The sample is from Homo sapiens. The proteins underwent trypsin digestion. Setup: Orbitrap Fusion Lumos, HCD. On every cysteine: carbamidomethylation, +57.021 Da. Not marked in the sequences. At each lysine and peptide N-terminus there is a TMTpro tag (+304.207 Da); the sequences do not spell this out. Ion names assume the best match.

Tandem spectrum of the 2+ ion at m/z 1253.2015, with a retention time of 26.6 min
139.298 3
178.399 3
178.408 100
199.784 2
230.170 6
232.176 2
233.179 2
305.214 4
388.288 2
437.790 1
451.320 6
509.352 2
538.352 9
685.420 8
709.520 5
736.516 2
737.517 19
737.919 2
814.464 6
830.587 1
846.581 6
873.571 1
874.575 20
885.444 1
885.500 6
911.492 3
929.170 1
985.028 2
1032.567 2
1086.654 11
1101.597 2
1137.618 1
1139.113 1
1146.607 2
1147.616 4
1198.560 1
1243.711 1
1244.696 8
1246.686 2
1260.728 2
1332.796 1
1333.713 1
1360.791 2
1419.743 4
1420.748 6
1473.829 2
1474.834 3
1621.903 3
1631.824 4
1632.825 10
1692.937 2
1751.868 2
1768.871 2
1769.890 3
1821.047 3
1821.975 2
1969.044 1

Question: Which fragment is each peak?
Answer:
451.320 → y1
538.352 → y2
685.420 → y3
814.464 → y4
885.500 → y5
1032.567 → y6
1146.607 → y7
1419.743 → y10
1631.824 → y12
1768.871 → y13
737.517 → b1
874.575 → b2
1086.654 → b4
1260.728 → b6
1473.829 → b8
1751.868 → y13-NH3
709.520 → a1
846.581 → a2
1244.696 → precursor-NH3^2+
305.214 → tag ion
1420.748 → y10 isotope
1474.834 → b8 isotope

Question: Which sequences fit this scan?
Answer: KHPDSSVNFAEFSK (99%)

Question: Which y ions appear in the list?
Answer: y1, y2, y3, y4, y5, y6, y7, y10, y12 and y13.

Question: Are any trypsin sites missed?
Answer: Yes, 1: after K1.

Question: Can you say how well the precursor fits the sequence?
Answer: With a calculated m/z of 1253.1995, the error comes to +1.6 ppm.

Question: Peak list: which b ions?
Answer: b1, b2, b4, b6 and b8.